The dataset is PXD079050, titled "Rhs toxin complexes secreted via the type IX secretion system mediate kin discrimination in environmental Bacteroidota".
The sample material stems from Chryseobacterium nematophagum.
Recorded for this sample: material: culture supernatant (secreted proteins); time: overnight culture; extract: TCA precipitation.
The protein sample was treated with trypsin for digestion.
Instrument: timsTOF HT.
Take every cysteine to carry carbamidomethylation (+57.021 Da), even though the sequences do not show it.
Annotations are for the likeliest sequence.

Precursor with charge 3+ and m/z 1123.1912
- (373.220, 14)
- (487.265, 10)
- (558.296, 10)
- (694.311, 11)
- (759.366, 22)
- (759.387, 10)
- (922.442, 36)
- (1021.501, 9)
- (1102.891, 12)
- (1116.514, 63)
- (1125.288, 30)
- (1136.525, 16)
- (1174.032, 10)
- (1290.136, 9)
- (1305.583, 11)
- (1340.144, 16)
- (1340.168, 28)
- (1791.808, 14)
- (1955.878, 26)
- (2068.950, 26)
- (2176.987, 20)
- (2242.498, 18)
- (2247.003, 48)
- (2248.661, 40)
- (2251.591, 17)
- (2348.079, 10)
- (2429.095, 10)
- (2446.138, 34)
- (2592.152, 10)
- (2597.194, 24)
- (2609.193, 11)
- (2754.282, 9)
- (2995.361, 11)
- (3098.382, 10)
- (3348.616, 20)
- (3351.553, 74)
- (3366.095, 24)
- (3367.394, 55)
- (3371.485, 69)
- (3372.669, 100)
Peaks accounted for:
373.220: y3
487.265: y4
558.296: y5
759.366: y7
922.442: y8
1021.501: y9
1116.514: b20++
1136.525: y10
1174.032: b21++
1340.144: y24-NH3++
1955.878: b18
2068.950: b19
2429.095: b22-NH3
2446.138: b22
2592.152: b23-NH3
2597.194: y23
2609.193: b23
2995.361: b27
Possible sequences:
* LENEEGVHNGILSNDGNYLYDVYSNANTPR [90%]
Modified residues: none; Theoretical neutral mass: 3366.5389 Da; Mass error: +3.8 ppm; Explained intensity: 36%; Cleavages seen: 10 of 29; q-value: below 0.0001; Source protein: S9 family peptidase (D1632_05005, A0A3M7LE73); Protein's organism: Chryseobacterium nematophagum; Observed mass: 3366.552 Da; Order not fixed by the main ion series: L1-V7, H8-Y18, S24-N25, T28-R30